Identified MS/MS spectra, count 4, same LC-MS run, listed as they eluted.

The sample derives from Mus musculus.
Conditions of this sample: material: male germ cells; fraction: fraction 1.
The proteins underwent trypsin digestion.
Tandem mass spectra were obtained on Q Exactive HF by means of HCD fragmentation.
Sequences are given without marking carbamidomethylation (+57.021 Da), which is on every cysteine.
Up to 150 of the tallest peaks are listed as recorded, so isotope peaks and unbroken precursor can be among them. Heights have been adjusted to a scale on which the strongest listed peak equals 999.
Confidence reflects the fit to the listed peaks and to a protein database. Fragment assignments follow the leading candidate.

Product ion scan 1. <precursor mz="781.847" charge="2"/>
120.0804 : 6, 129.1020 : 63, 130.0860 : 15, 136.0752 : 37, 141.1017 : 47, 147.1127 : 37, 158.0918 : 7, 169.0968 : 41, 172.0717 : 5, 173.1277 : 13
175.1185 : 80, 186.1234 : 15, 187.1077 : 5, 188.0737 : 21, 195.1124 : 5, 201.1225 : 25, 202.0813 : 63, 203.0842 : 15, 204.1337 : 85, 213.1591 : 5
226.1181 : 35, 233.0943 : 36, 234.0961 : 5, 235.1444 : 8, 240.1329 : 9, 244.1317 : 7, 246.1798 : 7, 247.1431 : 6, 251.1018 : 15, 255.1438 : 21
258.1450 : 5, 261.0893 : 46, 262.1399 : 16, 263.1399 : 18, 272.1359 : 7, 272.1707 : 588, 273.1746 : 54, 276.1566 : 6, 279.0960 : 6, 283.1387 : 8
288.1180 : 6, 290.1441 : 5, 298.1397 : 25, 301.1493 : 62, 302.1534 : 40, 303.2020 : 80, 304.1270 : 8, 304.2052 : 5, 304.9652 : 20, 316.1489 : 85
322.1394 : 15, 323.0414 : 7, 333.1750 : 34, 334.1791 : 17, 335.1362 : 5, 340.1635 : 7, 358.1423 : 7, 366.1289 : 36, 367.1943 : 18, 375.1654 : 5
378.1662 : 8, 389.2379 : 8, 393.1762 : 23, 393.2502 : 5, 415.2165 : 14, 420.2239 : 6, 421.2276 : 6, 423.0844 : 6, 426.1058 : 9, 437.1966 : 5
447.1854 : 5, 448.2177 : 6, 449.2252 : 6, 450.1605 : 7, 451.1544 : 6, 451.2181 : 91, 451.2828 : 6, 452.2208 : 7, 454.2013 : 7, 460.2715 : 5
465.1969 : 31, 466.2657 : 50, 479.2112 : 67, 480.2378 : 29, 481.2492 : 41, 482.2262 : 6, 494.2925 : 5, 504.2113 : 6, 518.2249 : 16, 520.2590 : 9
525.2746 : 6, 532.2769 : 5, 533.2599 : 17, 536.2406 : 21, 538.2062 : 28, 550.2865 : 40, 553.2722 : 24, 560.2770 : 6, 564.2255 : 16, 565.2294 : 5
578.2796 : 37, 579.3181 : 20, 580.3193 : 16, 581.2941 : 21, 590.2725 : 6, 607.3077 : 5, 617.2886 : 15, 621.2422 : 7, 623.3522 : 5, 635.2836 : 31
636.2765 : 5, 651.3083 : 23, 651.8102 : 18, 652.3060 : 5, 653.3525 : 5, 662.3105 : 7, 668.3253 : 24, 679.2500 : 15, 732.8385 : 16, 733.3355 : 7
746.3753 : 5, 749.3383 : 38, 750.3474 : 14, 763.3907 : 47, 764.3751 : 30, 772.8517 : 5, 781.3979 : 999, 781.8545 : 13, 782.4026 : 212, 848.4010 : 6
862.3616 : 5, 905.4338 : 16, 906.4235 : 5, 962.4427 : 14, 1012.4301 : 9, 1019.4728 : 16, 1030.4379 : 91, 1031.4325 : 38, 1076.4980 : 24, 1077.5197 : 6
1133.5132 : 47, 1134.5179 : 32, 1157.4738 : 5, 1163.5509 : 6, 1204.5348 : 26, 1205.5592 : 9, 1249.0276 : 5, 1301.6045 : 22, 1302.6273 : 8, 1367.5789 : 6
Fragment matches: 158.0918: y1-NH3, 172.0717: int(GGG), 175.1185: y1, 226.1181: int(PAG), 233.0943: a2, 234.0961: a2 13C, 255.1438: y2-NH3, 261.0893: b2, 272.1707: y2, 273.1746: y2 13C, 283.1387: int(PAGG), 298.1397: int(EPA), 301.1493: int(GGVS), 340.1635: int(PAGGG), 358.1423: b3, 651.3083: y15^2, 651.8102: y15^2 13C, 652.3060: y15^2 13C2, 662.3105: y6, 749.3383: y7, 750.3474: y7 13C, 848.4010: y8, 905.4338: y9, 962.4427: y10, 1019.4728: y11, 1076.4980: y12, 1133.5132: y13, 1134.5179: y13 13C, 1157.4738: b14-H2O, 1204.5348: y14, 1301.6045: y15
Call: MEPAGGGGGVSSSTDPR via the M+1 peak [very strong, 99%]
Organism: Mus musculus

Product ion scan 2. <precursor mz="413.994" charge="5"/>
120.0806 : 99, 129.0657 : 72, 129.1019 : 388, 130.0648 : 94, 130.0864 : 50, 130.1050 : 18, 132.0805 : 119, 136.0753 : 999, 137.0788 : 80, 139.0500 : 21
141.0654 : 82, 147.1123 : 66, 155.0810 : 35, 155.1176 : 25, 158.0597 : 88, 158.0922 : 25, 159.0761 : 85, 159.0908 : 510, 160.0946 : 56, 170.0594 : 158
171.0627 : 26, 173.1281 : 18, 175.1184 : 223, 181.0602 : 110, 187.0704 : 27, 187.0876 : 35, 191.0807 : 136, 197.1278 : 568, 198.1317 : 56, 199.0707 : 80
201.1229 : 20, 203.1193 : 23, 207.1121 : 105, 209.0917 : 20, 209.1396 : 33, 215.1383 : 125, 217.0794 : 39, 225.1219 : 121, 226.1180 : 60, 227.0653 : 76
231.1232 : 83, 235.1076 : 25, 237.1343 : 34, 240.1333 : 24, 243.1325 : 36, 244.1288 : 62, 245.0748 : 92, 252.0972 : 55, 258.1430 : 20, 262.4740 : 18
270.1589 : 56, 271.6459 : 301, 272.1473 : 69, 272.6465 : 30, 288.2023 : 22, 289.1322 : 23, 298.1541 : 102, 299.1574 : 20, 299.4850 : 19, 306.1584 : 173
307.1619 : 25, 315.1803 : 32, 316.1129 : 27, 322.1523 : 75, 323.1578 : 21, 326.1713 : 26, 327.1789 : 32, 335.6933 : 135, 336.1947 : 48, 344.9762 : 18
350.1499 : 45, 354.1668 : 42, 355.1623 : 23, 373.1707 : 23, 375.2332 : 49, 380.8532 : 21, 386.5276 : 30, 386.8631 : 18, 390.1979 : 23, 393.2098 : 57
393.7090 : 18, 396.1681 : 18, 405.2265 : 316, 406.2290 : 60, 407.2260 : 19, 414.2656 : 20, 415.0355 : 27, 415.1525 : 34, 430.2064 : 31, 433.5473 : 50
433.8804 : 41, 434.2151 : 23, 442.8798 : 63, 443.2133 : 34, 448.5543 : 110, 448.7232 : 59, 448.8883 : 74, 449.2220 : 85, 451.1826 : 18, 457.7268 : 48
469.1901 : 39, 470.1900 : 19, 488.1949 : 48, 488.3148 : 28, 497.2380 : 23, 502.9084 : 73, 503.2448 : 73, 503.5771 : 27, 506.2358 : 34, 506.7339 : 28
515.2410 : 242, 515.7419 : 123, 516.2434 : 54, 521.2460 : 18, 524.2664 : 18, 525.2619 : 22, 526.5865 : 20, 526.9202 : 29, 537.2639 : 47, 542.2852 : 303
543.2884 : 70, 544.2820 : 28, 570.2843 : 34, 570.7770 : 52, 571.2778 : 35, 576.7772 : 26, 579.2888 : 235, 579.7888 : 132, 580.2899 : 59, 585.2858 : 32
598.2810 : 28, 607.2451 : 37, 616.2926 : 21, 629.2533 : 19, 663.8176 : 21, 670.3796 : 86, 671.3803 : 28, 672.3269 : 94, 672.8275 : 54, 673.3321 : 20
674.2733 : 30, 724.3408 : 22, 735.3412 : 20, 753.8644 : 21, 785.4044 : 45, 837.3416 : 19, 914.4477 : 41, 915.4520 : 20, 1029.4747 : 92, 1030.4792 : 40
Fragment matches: 136.0753: imm(Y), 137.0788: imm(Y) 13C, 158.0922: y1-NH3, 159.0761: int(DA-CO), 159.0908: imm(W), 160.0946: imm(W) 13C, 175.1184: y1, 187.0704: int(DA), 203.1193: y3^2, 207.1121: int(AY-CO), 209.1396: int(HV-CO), 215.1383: a2, 217.0794: int(ED-CO), 225.1219: b2-H2O, 227.0653: int(ED-H2O), 235.1076: int(AY), 237.1343: int(HV), 243.1325: b2, 244.1288: int(KD), 245.0748: int(ED), 262.4740: y6^3, 271.6459: y4^2, 272.1473: y4^2 13C, 272.6465: y4^2 13C2, 289.1322: y2-NH3, 306.1584: y2, 307.1619: y2 13C, 315.1803: int(WK), 316.1129: int(EDA), 322.1523: int(YW-CO), 323.1578: int(YW-CO) 13C, 327.1789: y5-NH3^2, 335.6933: y5^2, 336.1947: y5^2 13C, 350.1499: int(YW), 354.1668: b3-H2O, 355.1623: int(KDE-H2O), 373.1707: int(KDE), 386.5276: y9^3, 386.8631: y9^3 13C, 393.2098: y6^2, 393.7090: y6^2 13C, 405.2265: y3, 406.2290: y3 13C, 430.2064: int(WKD), 448.5543: y10^3, 448.7232: y7-H2O^2, 448.8883: y10^3 13C, 449.2220: y10^3 13C2, 457.7268: y7^2, 469.1901: b4-H2O, 470.1900: b4-H2O 13C, 488.1949: int(KDED), 502.9084: y11^3, 503.2448: y11^3 13C, 503.5771: y11^3 13C2, 506.2358: y8-H2O^2, 506.7339: y8-H2O^2 13C, 515.2410: y8^2, 515.7419: y8^2 13C, 516.2434: y8^2 13C2, 525.2619: y4-NH3, 526.5865: y12^3, 526.9202: y12^3 13C, 542.2852: y4, 543.2884: y4 13C, 570.2843: y9-H2O^2, 570.7770: y9-NH3^2, 571.2778: y9-NH3^2 13C, 579.2888: y9^2, 579.7888: y9^2 13C, 580.2899: y9^2 13C2, 663.8176: y10-NH3^2, 670.3796: y5, 671.3803: y5 13C, 672.3269: y10^2, 672.8275: y10^2 13C, 673.3321: y10^2 13C2, 753.8644: y11^2, 785.4044: y6, 914.4477: y7, 915.4520: y7 13C, 1029.4747: y8, 1030.4792: y8 13C
Call: ELEDAYWKDEDKHVMR via the M+2 peak [very strong, 99%]
Organism: Mus musculus

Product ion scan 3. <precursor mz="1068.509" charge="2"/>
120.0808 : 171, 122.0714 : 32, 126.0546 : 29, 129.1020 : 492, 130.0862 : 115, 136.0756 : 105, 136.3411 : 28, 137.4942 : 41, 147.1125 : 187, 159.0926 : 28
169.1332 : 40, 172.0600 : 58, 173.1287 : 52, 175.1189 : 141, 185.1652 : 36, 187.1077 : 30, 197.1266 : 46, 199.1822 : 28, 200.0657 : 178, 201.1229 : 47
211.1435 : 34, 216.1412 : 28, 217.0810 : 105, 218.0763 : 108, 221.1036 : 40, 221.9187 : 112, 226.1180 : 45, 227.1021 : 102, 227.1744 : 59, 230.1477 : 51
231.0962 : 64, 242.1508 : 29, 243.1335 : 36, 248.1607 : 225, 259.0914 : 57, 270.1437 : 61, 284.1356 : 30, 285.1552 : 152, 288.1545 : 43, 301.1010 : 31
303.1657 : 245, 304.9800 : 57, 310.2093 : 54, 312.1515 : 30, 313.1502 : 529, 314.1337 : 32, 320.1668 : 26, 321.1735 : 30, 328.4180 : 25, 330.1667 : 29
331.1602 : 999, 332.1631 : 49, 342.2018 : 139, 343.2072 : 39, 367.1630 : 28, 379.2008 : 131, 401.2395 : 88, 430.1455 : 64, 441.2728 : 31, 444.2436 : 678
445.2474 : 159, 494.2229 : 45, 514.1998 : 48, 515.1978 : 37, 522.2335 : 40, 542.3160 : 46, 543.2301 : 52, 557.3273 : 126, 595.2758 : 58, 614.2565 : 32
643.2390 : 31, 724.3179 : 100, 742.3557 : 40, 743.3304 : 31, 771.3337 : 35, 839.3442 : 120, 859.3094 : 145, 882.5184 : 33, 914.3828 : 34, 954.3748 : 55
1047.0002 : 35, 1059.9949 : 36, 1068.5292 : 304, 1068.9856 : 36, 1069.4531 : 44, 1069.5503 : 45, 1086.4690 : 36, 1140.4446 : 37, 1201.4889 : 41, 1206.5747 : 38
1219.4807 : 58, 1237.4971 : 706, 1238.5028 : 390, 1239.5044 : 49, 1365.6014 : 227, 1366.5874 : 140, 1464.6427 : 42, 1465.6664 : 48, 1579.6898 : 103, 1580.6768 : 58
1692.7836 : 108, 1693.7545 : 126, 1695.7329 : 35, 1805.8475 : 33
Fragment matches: 129.1020: y1-H2O, 130.0862: y1-NH3, 147.1125: y1, 159.0926: imm(W), 173.1287: int(SI-CO), 200.0657: b2-H2O, 201.1229: int(SI), 217.0810: int(TD), 218.0763: b2, 227.1744: int(IL), 230.1477: y2-H2O, 231.0962: int(ET), 248.1607: y2, 303.1657: a3, 313.1502: b3-H2O, 331.1602: b3, 332.1631: b3 13C, 342.2018: int(LLD), 343.2072: int(LLD) 13C, 379.2008: y3, 441.2728: int(LLDV), 444.2436: b4, 445.2474: b4 13C, 494.2229: y4, 557.3273: b5, 595.2758: y5, 724.3179: y6, 839.3442: y7, 954.3748: y8, 1059.9949: precursor-NH3^2, 1140.4446: y9, 1219.4807: y10-H2O, 1237.4971: y10, 1238.5028: y10 13C, 1239.5044: y10 13C2, 1365.6014: y11, 1464.6427: y12, 1579.6898: y13, 1692.7836: y14, 1805.8475: y15
Call: (carb)-SSILLDVKPWDDETDMTK [strong, 90%]

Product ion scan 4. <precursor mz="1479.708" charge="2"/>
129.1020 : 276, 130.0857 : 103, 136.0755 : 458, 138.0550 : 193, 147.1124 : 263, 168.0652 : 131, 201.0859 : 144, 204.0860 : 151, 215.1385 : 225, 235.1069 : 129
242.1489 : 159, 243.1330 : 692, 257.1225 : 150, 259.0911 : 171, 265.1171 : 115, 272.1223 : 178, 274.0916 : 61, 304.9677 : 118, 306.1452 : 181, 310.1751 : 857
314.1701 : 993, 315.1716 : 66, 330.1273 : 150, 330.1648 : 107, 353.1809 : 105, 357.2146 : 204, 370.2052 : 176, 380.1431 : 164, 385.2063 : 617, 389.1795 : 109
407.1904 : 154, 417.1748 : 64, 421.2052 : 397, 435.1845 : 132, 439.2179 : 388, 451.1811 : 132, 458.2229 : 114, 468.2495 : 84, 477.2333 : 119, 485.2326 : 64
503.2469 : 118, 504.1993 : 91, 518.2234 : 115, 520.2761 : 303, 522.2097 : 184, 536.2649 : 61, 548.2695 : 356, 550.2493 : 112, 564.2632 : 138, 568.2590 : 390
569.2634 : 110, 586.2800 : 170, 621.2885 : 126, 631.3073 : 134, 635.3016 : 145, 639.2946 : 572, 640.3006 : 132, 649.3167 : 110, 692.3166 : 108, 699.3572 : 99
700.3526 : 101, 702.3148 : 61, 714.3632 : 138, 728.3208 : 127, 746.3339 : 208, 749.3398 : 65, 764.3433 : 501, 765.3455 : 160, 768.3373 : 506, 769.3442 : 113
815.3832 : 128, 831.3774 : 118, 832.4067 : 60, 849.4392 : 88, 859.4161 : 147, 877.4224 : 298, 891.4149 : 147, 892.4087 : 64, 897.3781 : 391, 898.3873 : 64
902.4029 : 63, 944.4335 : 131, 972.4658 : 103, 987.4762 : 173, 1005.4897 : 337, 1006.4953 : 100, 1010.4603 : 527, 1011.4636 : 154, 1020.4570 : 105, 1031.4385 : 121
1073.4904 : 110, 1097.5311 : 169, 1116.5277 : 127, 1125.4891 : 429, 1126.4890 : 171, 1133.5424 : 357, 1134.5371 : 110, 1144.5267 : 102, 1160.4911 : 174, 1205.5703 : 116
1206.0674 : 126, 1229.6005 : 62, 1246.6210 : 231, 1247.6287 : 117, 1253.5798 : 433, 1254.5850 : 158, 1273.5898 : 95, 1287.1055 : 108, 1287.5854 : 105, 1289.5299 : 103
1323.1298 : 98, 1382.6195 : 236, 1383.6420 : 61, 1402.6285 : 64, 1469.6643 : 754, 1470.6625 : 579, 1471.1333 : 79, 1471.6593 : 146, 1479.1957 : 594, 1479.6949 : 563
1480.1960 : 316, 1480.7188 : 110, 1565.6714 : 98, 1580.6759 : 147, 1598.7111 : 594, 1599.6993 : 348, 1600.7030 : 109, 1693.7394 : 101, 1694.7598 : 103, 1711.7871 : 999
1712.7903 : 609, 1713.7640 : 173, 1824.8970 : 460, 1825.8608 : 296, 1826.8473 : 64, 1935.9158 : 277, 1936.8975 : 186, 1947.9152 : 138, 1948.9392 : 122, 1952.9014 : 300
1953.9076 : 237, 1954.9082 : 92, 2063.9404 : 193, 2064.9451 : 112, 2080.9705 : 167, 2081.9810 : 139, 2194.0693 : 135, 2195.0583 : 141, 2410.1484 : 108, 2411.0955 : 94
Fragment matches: 129.1020: y1-H2O, 130.0857: y1-NH3, 136.0755: imm(Y), 147.1124: y1, 201.0859: int(EA), 215.1385: a2, 235.1069: int(AY), 242.1489: int(LQ), 243.1330: b2, 257.1225: int(QQ), 259.0911: int(EE), 265.1171: int(YT), 272.1223: int(EAA), 306.1452: int(AAY), 310.1751: y2, 314.1701: b3, 315.1716: b3 13C, 330.1273: int(EEA), 330.1648: int(TDL), 357.2146: a4, 370.2052: int(LQQ), 380.1431: int(YTD), 385.2063: b4, 407.1904: int(AAYT), 421.2052: y3-H2O, 435.1845: int(EAAY), 439.2179: y3, 451.1811: int(AYTD), 458.2229: int(TDLQ), 485.2326: int(DLQQ), 520.2761: a5, 548.2695: b5, 550.2493: y4-H2O, 568.2590: y4, 569.2634: y4 13C, 621.2885: y5-H2O, 631.3073: b6-H2O, 639.2946: y5, 640.3006: y5 13C, 649.3167: b6, 746.3339: b7-H2O, 764.3433: b7, 765.3455: b7 13C, 768.3373: y6, 769.3442: y6 13C, 859.4161: b8-H2O, 877.4224: b8, 897.3781: y7, 898.3873: y7 13C, 987.4762: b9-H2O, 1005.4897: b9, 1006.4953: b9 13C, 1010.4603: y8, 1011.4636: y8 13C, 1097.5311: y18^2, 1116.5277: b10-NH3, 1125.4891: y9, 1126.4890: y9 13C, 1133.5424: b10, 1134.5371: b10 13C, 1205.5703: y20^2, 1206.0674: y20^2 13C, 1229.6005: b11-NH3, 1246.6210: b11, 1247.6287: b11 13C, 1253.5798: y10, 1254.5850: y10 13C, 1287.1055: y21^2, 1382.6195: y11, 1469.6643: y12, 1470.6625: y12 13C, 1471.6593: y12 13C2, 1479.1957: precursor^2, 1479.6949: precursor^2 13C, 1480.1960: precursor^2 13C2, 1580.6759: y13-H2O, 1598.7111: y13, 1711.7871: y14, 1712.7903: y14 13C, 1935.9158: y16-NH3, 1952.9014: y16, 1953.9076: y16 13C, 1954.9082: y16 13C2, 2063.9404: y17-NH3, 2064.9451: y17-NH3 13C, 2080.9705: y17, 2081.9810: y17 13C, 2194.0693: y18, 2195.0583: y18 13C, 2410.1484: y20
Call: LEAAYTDLQQILESEKDLEEAEEYK via the M+1 peak [very strong, 99%]
Organism: Mus musculus